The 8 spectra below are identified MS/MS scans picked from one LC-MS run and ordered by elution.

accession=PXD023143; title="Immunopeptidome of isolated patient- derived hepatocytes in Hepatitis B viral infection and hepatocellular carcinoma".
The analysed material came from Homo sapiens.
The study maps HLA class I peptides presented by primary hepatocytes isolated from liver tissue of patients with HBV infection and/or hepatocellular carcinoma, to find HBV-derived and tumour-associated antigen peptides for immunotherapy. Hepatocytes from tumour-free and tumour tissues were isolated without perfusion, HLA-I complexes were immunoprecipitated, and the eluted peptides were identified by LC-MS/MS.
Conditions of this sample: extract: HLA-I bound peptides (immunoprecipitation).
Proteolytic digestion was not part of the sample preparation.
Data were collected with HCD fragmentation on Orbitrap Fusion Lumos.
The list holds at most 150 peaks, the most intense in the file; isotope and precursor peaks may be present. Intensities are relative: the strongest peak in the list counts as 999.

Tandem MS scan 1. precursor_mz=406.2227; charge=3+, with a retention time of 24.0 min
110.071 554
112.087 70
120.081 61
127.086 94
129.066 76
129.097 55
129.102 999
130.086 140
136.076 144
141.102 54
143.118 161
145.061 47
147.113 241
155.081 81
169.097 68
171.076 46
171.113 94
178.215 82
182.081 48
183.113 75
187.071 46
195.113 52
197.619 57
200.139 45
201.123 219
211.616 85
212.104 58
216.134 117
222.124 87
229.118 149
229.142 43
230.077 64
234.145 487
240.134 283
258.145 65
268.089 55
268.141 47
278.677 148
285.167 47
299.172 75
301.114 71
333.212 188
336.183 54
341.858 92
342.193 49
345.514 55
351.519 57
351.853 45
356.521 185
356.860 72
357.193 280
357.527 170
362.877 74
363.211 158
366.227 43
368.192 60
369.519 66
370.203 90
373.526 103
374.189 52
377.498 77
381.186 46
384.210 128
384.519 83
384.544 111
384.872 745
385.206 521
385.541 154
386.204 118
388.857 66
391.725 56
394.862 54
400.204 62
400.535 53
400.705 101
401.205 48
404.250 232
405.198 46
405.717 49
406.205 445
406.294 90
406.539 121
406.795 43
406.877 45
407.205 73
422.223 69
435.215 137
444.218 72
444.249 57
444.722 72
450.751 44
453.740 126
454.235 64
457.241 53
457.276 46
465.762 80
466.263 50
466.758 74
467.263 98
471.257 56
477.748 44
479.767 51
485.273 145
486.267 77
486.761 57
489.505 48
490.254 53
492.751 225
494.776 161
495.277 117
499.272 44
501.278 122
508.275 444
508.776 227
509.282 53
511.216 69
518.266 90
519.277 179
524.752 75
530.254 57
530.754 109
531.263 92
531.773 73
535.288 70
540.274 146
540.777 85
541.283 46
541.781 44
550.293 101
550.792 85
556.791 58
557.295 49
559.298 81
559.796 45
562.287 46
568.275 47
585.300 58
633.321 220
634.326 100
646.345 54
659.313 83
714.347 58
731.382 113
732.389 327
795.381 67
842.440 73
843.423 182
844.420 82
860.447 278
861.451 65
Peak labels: 147.113 y1 | 234.145 y2 | 333.212 y3 | 404.250 y4 | 519.277 y5 | 633.321 y6 | 732.389 y7 | 860.447 y8 | 494.776 y9 2+ | 559.298 y10 2+ | 229.118 b2 | 485.273 b4 | 129.102 y1-H2O | 130.086 y1-NH3 | 216.134 y2-H2O | 842.440 y8-H2O | 843.423 y8-NH3 | 486.267 y9-NH3 2+ | 550.293 y10-H2O 2+ | 467.263 b4-H2O | 201.123 a2 | 457.276 a4 | 240.134 AVS-H2O internal | 258.145 AVS internal | 301.114 NDA internal | 368.192 EKQ-H2O internal | 386.204 EKQ internal | 495.277 y9 2+ M+1 | 550.792 y10-H2O 2+ M+1 | 559.796 y10 2+ M+1 | 634.326 y6 M+1 | 844.420 y8-NH3 M+1 | 861.451 y8 M+1
Suggested sequence: VEKQVNDAVSK
Confidence in the match: 99%
Bond coverage: 10 of 10
Protein match: Succinate-semialdehyde dehydrogenase, mitochondrial (ALDH5A1, P51649)
Organism: Homo sapiens
Precursor neutral mass: 1215.646 Da

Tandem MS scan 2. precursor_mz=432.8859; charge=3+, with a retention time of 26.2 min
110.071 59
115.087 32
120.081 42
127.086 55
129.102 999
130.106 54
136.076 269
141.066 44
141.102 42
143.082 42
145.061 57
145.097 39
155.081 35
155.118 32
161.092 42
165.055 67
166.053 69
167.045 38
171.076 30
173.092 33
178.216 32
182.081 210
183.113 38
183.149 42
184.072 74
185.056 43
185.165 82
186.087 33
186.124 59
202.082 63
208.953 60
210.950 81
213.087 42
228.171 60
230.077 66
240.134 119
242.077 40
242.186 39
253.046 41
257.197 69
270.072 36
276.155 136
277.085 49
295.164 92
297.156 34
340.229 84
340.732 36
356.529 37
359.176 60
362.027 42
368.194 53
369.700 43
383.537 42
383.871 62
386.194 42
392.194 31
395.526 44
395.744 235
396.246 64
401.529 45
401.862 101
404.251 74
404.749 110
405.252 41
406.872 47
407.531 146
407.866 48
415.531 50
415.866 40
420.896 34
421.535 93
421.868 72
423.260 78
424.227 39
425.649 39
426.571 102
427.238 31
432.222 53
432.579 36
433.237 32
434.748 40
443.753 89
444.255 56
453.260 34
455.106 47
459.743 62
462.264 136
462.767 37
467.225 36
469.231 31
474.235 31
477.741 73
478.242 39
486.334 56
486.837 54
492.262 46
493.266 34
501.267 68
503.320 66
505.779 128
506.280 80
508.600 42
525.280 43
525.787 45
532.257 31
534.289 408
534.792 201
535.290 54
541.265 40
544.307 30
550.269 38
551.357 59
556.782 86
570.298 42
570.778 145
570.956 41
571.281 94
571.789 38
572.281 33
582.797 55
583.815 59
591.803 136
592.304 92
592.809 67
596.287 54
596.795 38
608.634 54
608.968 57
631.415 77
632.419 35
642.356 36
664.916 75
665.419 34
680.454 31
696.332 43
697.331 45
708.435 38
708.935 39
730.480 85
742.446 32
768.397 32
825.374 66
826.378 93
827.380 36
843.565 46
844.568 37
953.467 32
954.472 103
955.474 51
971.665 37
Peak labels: 182.081 y1 | 295.164 y2 | 423.260 y3 | 551.357 y4 | 340.229 y5 2+ | 404.749 y6 2+ | 462.264 y7 2+ | 505.779 y8 2+ | 534.289 y9 2+ | 356.529 y9 3+ | 591.803 y10 2+ | 230.077 b2 | 405.252 y3-H2O | 395.744 y6-H2O 2+ | 453.260 y7-H2O 2+ | 525.280 y9-H2O 2+ | 582.797 y10-H2O 2+ | 270.072 b3-NH3 | 202.082 a2 | 501.267 DEKK internal | 136.076 imm Y | 340.732 y5 2+ M+1 | 396.246 y6-H2O 2+ M+1 | 462.767 y7 2+ M+1 | 506.280 y8 2+ M+1 | 525.787 y9-H2O 2+ M+1 | 534.792 y9 2+ M+1 | 535.290 y9 2+ M+2 | 592.304 y10 2+ M+1 | 592.809 y10 2+ M+2
Suggested sequence: NDGSDEKKKLY
Confidence in the match: 99%
Bond coverage: 10 of 10
Protein match: ATP synthase F(1) complex subunit alpha, mitochondrial (ATP5F1A, P25705)
Organism: Homo sapiens
Precursor neutral mass: 1295.636 Da

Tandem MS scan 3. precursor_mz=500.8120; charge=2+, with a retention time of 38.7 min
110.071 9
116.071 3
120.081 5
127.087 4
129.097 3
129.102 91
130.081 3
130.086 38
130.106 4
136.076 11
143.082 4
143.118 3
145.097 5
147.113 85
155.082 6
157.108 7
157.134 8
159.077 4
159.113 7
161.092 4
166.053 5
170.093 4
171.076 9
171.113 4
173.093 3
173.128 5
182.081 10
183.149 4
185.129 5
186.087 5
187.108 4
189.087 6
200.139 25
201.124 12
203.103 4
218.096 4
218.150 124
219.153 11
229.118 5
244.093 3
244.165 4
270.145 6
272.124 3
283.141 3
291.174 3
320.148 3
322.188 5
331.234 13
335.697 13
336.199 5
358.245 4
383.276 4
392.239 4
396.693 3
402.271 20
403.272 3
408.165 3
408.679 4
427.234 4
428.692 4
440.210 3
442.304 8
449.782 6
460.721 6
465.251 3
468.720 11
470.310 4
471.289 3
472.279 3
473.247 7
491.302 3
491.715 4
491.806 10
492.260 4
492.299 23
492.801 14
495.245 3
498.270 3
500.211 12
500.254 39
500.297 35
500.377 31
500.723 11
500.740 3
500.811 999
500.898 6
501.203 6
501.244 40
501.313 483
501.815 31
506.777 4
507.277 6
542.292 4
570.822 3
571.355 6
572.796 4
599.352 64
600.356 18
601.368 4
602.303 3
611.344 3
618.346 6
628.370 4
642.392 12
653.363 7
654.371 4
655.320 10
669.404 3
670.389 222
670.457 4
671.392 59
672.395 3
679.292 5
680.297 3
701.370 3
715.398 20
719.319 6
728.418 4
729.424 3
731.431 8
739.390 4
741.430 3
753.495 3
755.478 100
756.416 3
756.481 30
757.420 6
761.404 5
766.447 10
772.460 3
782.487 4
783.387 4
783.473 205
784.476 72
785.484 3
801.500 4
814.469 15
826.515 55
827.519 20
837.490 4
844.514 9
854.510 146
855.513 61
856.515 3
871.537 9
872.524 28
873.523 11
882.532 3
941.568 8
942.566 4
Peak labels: 147.113 y1 | 218.150 y2 | 331.234 y3 | 402.271 y4 | 618.346 y6 | 731.431 y7 | 844.514 y8 | 383.276 b3 | 470.310 b4 | 599.352 b5 | 670.389 b6 | 335.697 b6 2+ | 783.473 b7 | 392.239 b7 2+ | 854.510 b8 | 129.102 y1-H2O | 130.086 y1-NH3 | 200.139 y2-H2O | 201.124 y2-NH3 | 291.174 b5-H2O 2+ | 653.363 b6-NH3 | 766.447 b7-NH3 | 837.490 b8-NH3 | 571.355 a5 | 642.392 a6 | 755.478 a7 | 826.515 a8 | 491.806 p-H2O 2+ | 492.299 p-NH3 2+ | 500.811 p 2+ | 157.134 AI-CO internal | 185.129 AI internal | 130.106 y1-H2O M+1 | 219.153 y2 M+1 | 336.199 b6 2+ M+1 | 403.272 y4 M+1 | 492.801 p-NH3 2+ M+1 | 600.356 b5 M+1 | 654.371 b6-NH3 M+1 | 671.392 b6 M+1 | 672.395 b6 M+2 | 756.481 a7 M+1 | 784.476 b7 M+1 | 785.484 b7 M+2 | 827.519 a8 M+1 | 855.513 b8 M+1 | 856.515 b8 M+2
Suggested sequence: RIISEAIAK
Confidence in the match: 99%
Bond coverage: 8 of 8
Protein match: Chromodomain-helicase-DNA-binding protein 9 (CHD9, Q3L8U1)
Organism: Homo sapiens
Precursor neutral mass: 999.609 Da
Likely also present: STVSADPVVK (2+), giving 189.087 b2 | 442.304 y4 | 628.370 y6 | 715.398 y7 | 814.469 y8

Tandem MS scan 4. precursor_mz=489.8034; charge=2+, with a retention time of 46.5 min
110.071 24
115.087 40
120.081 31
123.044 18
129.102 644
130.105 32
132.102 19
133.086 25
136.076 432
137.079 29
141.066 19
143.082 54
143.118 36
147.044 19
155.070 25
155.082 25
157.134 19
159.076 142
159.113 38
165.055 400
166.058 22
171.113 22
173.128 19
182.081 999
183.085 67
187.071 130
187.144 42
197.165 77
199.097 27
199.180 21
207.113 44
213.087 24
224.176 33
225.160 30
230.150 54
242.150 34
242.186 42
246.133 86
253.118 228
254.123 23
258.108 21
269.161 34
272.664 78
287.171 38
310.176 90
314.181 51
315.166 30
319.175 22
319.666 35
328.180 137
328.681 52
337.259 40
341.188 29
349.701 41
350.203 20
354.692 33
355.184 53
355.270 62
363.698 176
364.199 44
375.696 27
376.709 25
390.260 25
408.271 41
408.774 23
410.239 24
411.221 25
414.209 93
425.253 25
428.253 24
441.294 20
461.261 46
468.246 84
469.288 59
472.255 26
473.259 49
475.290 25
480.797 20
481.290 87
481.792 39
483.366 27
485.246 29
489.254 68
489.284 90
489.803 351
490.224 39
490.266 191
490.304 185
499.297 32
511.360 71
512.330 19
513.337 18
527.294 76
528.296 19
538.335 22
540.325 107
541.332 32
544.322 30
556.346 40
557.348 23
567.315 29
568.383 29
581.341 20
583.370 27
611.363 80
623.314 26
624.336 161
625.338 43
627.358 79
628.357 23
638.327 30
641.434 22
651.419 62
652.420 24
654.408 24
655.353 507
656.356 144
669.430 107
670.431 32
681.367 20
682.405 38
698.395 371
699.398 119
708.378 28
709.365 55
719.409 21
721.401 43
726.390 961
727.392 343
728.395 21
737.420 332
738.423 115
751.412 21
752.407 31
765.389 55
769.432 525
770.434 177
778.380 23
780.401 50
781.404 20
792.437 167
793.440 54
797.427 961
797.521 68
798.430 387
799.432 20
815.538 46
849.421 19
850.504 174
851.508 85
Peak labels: 182.081 y1 | 310.176 y2 | 411.221 y3 | 468.246 y4 | 567.315 y5 | 624.336 y6 | 737.420 y7 | 850.504 y8 | 242.186 b2 | 355.270 b3 | 511.360 b5 | 568.383 b6 | 669.430 b7 | 797.521 b8 | 719.409 y7-H2O | 224.176 b2-H2O | 225.160 b2-NH3 | 337.259 b3-H2O | 651.419 b7-H2O | 390.260 b8-H2O 2+ | 483.366 a5 | 641.434 a7 | 480.797 p-H2O 2+ | 481.290 p-NH3 2+ | 489.803 p 2+ | 269.161 GTK-H2O internal | 287.171 GTK internal | 315.166 GVGT internal | 136.076 imm Y | 137.079 imm Y M+1 | 183.085 y1 M+1 | 481.792 p-NH3 2+ M+1 | 490.304 p 2+ M+1 | 625.338 y6 M+1 | 652.420 b7-H2O M+1 | 670.431 b7 M+1 | 738.423 y7 M+1 | 851.508 y8 M+1
Suggested sequence: KLLGVGTKY
Confidence in the match: 99%
Bond coverage: 8 of 8
Protein match: Guanylate-binding protein 4 (GBP4, Q96PP9)
Organism: Homo sapiens
Precursor neutral mass: 977.592 Da
Likely also present: DAARLQAAY (2+), giving 187.071 b2 | 253.118 y2 | 258.108 b3 | 414.209 b4 | 527.294 b5 | 655.353 b6 | 721.401 y6 | 726.390 b7 | 792.437 y7 | 797.427 b8

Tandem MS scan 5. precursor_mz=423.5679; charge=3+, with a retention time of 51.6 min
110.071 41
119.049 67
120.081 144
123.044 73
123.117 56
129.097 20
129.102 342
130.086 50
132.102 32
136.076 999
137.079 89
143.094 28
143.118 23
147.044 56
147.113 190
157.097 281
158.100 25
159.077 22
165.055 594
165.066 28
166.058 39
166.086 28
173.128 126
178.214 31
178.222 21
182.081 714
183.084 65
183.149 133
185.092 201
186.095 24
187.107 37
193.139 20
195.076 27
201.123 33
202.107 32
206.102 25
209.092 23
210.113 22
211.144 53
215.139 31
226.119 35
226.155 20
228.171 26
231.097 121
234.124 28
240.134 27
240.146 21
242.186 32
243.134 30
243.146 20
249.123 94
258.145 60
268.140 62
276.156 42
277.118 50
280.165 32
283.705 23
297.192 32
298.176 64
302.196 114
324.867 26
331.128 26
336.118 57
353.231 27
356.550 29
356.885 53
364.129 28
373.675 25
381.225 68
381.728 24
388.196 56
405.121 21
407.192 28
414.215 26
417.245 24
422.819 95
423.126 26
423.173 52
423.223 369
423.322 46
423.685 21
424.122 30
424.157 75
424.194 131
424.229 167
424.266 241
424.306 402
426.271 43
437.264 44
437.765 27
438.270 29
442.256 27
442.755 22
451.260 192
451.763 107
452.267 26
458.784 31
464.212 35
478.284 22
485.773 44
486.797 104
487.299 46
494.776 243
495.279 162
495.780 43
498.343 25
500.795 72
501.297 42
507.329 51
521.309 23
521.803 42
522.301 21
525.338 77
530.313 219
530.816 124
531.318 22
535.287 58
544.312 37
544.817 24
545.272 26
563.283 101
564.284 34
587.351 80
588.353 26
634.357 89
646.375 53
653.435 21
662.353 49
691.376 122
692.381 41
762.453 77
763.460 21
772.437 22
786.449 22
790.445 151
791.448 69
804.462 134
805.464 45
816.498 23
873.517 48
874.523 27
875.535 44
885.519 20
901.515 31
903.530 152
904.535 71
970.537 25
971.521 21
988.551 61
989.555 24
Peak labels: 182.081 y1 | 971.521 y8 | 185.092 b2 | 298.176 b3 | 426.271 b4 | 525.338 b5 | 653.435 b6 | 816.498 b7 | 873.517 b8 | 437.264 b8 2+ | 988.551 b9 | 494.776 b9 2+ | 544.312 b10 2+ | 280.165 b3-H2O | 507.329 b5-H2O | 970.537 b9-H2O | 485.773 b9-H2O 2+ | 157.097 a2 | 336.118 YGD internal | 464.212 KYGD internal | 136.076 imm Y | 137.079 imm Y M+1 | 158.100 a2 M+1 | 183.084 y1 M+1 | 186.095 b2 M+1 | 437.765 b8 2+ M+1 | 438.270 b8 2+ M+2 | 495.279 b9 2+ M+1 | 495.780 b9 2+ M+2 | 544.817 b10 2+ M+1 | 874.523 b8 M+1 | 989.555 b9 M+1
Suggested sequence: SPIKVKYGDVY
Confidence in the match: 99%
Bond coverage: 9 of 10
Protein match: Sushi repeat-containing protein SRPX (SRPX, P78539)
Organism: Homo sapiens
Precursor neutral mass: 1267.682 Da

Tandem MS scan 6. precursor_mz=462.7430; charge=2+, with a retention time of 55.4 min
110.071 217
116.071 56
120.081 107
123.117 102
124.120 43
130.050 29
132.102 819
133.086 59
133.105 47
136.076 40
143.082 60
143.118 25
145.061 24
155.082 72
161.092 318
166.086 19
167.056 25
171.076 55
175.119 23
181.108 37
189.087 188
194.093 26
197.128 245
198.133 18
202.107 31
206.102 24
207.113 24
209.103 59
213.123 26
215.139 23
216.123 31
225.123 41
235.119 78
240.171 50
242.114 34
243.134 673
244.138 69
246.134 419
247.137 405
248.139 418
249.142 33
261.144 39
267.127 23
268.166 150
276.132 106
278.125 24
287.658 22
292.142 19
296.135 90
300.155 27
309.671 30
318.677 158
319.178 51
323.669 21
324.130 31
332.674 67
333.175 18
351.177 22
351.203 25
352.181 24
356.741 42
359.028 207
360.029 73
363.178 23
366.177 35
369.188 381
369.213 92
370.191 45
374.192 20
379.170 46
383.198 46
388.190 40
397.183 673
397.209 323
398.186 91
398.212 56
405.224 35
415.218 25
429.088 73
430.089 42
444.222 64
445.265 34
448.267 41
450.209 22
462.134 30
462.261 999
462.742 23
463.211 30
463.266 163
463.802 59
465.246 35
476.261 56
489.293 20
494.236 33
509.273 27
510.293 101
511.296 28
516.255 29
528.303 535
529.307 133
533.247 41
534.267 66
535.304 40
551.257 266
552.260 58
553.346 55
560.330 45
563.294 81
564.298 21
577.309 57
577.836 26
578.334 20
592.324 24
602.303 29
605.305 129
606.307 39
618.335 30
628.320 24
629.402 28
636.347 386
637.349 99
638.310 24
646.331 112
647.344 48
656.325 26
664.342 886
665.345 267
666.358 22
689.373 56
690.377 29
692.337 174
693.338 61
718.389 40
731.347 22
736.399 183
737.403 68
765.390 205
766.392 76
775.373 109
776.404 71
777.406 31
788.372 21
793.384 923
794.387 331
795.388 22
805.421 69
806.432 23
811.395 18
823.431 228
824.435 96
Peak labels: 132.102 y1 | 261.144 y2 | 528.303 y5 | 736.399 y7 | 823.431 y8 | 189.087 b2 | 397.183 b4 | 494.236 b5 | 551.257 b6 | 276.132 b6 2+ | 664.342 b7 | 332.674 b7 2+ | 793.384 b8 | 243.134 y2-H2O | 510.293 y5-H2O | 718.389 y7-H2O | 805.421 y8-H2O | 171.076 b2-H2O | 242.114 b3-H2O | 379.170 b4-H2O | 533.247 b6-H2O | 267.127 b6-H2O 2+ | 646.331 b7-H2O | 323.669 b7-H2O 2+ | 775.373 b8-H2O | 388.190 b8-H2O 2+ | 161.092 a2 | 369.188 a4 | 636.347 a7 | 765.390 a8 | 462.742 p 2+ | 155.082 PG internal | 181.108 AH-CO internal | 209.103 AH internal | 235.119 HP internal | 268.166 PGL internal | 278.125 SAH-H2O internal | 292.142 HPG internal | 296.135 SAH internal | 300.155 GLE internal | 363.178 AHPG internal | 397.209 PGLE internal | 405.224 HPGL internal | 110.071 imm H | 133.105 y1 M+1 | 244.138 y2-H2O M+1 | 333.175 b7 2+ M+1 | 370.191 a4 M+1 | 398.186 b4 M+1 | 398.212 PGLE internal M+1 | 511.296 y5-H2O M+1 | 529.307 y5 M+1 | 552.260 b6 M+1 | 637.349 a7 M+1 | 665.345 b7 M+1 | 737.403 y7 M+1 | 766.392 a8 M+1 | 794.387 b8 M+1 | 795.388 b8 M+2 | 824.435 y8 M+1
Suggested sequence: TSAHPGLEL
Confidence in the match: 99%
Bond coverage: 7 of 8
Protein match: Solute carrier organic anion transporter family member 2B1 (SLCO2B1, O94956)
Organism: Homo sapiens
Precursor neutral mass: 923.471 Da

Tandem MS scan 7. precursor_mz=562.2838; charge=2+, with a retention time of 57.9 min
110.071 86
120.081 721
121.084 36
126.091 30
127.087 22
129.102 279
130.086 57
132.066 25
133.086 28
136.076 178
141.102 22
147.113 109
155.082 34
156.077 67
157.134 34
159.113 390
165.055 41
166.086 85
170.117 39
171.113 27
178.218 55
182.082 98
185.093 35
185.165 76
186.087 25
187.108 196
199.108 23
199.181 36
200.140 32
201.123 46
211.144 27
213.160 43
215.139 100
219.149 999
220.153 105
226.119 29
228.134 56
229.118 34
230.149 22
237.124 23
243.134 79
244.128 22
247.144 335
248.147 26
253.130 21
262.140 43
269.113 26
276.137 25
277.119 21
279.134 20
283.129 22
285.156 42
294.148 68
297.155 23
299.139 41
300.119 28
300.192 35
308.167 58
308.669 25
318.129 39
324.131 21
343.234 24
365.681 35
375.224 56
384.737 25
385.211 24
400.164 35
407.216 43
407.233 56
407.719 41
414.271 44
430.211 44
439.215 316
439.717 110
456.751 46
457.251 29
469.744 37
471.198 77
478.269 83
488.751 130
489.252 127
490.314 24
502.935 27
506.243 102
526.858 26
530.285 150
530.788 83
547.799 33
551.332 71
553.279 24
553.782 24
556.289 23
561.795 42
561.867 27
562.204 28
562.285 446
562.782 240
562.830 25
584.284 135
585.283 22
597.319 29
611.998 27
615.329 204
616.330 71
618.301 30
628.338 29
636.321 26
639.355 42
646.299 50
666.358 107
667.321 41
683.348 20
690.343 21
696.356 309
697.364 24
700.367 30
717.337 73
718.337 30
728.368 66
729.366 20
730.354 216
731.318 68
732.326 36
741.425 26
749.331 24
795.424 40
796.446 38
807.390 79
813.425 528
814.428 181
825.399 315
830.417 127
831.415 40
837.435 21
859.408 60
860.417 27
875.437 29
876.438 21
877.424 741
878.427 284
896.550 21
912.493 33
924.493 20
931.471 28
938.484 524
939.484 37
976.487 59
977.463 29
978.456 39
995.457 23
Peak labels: 147.113 y1 | 294.148 y2 | 407.233 y3 | 478.269 y4 | 615.329 y5 | 308.167 y5 2+ | 730.354 y6 | 365.681 y6 2+ | 877.424 y7 | 439.215 y7 2+ | 976.487 y8 | 488.751 y8 2+ | 247.144 b2 | 646.299 b5 | 717.337 b6 | 830.417 b7 | 977.463 b8 | 129.102 y1-H2O | 130.086 y1-NH3 | 230.149 y2-CH4SO | 276.137 y2-H2O | 277.119 y2-NH3 | 343.234 y3-CH4SO | 414.271 y4-CH4SO | 551.332 y5-CH4SO | 666.358 y6-CH4SO | 813.425 y7-CH4SO | 859.408 y7-H2O | 407.216 y7-CH4SO 2+ | 430.211 y7-H2O 2+ | 912.493 y8-CH4SO | 456.751 y8-CH4SO 2+ | 219.149 a2 | 618.301 a5 | 530.285 p-CH4SO 2+ | 553.279 p-H2O 2+ | 562.285 p 2+ | 324.131 DHA internal | 400.164 FDH internal | 471.198 FDHA internal | 110.071 imm H | 120.081 imm F | 121.084 imm F M+1 | 220.153 a2 M+1 | 248.147 b2 M+1 | 308.669 y5 2+ M+1 | 407.719 y7-CH4SO 2+ M+1 | 439.717 y7 2+ M+1 | 457.251 y8-CH4SO 2+ M+1 | 489.252 y8 2+ M+1 | 530.788 p-CH4SO 2+ M+1 | 553.782 p-H2O 2+ M+1 | 562.782 p 2+ M+1 | 616.330 y5 M+1 | 718.337 b6 M+1 | 814.428 y7-CH4SO M+1 | 831.415 b7 M+1 | 860.417 y7-H2O M+1 | 878.427 y7 M+1
Suggested sequence: FVFDHALM[Oxidation]K
Confidence in the match: 99%
Bond coverage: 8 of 8
Protein match: Lathosterol oxidase (SC5D, O75845)
Organism: Homo sapiens
Precursor neutral mass: 1122.553 Da

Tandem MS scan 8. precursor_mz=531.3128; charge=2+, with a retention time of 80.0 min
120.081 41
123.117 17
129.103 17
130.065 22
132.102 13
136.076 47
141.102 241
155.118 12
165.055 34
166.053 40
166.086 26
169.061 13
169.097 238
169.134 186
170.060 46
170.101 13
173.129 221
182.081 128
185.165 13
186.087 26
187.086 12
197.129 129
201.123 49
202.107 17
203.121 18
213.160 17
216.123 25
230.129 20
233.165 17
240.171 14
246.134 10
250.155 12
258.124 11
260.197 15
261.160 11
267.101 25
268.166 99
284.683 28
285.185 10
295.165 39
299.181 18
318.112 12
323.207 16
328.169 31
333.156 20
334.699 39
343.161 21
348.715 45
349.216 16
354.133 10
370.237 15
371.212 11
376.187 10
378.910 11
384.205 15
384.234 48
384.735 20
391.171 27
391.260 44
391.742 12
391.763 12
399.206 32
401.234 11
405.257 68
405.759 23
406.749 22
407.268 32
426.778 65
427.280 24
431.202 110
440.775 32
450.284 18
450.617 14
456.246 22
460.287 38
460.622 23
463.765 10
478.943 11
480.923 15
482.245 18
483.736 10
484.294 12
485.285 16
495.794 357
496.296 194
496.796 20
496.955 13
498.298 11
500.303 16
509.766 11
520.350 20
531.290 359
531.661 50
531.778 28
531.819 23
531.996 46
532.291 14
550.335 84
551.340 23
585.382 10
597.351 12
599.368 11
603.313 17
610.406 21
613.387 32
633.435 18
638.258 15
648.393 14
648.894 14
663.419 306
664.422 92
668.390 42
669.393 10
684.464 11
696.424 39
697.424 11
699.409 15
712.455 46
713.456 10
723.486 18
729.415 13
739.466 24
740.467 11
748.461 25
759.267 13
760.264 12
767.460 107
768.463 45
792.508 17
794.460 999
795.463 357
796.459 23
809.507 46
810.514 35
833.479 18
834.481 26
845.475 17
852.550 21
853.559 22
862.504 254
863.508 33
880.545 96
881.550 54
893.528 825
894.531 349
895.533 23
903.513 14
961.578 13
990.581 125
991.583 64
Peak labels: 182.081 y1 | 295.165 y2 | 550.335 y4 | 663.419 y5 | 794.460 y6 | 893.528 y7 | 990.581 y8 | 495.794 y8 2+ | 169.097 b2 | 268.166 b3 | 399.206 b4 | 668.390 b6 | 334.699 b6 2+ | 767.460 b7 | 384.234 b7 2+ | 880.545 b8 | 440.775 b8 2+ | 250.155 b3-H2O | 141.102 a2 | 240.171 a3 | 371.212 a4 | 739.466 a7 | 852.550 a8 | 169.134 PV-CO internal | 185.165 VL-CO internal | 197.129 PV internal | 213.160 VL internal | 328.169 PVM internal | 401.234 MLR internal | 500.303 VMLR internal | 597.351 PVMLR internal | 696.424 PVMLRV internal | 136.076 imm Y | 170.101 b2 M+1 | 384.735 b7 2+ M+1 | 496.296 y8 2+ M+1 | 496.796 y8 2+ M+2 | 551.340 y4 M+1 | 664.422 y5 M+1 | 669.393 b6 M+1 | 697.424 PVMLRV internal M+1 | 740.467 a7 M+1 | 768.463 b7 M+1 | 795.463 y6 M+1 | 796.459 y6 M+2 | 853.559 a8 M+1 | 881.550 b8 M+1 | 894.531 y7 M+1 | 895.533 y7 M+2 | 991.583 y8 M+1
Suggested sequence: APVMLRVLY
Confidence in the match: 99%
Bond coverage: 8 of 8
Protein match: Sialoadhesin (SIGLEC1, Q9BZZ2)
Organism: Homo sapiens
Precursor neutral mass: 1060.611 Da